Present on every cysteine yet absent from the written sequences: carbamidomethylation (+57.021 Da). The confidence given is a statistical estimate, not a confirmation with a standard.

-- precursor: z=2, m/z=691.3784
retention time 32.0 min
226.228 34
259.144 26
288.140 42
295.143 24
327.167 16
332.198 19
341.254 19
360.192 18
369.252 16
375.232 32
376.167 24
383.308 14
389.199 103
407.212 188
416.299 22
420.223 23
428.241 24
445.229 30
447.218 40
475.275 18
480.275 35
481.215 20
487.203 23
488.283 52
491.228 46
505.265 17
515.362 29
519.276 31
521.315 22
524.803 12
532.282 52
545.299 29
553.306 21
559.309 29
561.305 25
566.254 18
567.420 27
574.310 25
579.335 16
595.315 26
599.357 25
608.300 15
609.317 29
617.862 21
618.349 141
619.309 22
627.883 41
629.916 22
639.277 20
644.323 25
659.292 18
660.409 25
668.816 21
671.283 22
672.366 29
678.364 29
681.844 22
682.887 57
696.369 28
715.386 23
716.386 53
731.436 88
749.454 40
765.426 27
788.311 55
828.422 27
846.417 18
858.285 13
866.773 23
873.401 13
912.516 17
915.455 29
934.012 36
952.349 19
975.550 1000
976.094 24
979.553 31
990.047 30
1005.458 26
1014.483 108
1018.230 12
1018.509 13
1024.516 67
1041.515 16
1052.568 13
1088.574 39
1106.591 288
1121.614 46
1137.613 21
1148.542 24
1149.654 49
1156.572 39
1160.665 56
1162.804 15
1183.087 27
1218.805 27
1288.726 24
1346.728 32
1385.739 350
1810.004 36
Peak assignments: 618.349 is y6, 731.436 is y7, 975.550 is y9, 488.283 is y9^2, 1106.591 is y10, 407.212 is b3, 1088.574 is y10-H2O, 259.144 is b2-NH3, 389.199 is b3-H2O, 609.317 is b11-H2O^2
Possible identities:
- FKMPFLSISSPK (90%)
Formula: C66H104N14O16S
Mass error: -3.8 ppm
Explained intensity: 41%
Cleavages seen: 4 of 11
Taxon: Homo sapiens
Precursor neutral mass: 1380.742 Da
Residues whose order the peaks leave open: F1-K2, P4-F5, S7-K12

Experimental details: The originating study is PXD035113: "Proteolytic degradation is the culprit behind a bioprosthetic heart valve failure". Sample: Homo sapiens. Protease used: trypsin. The peptides were measured on maXis.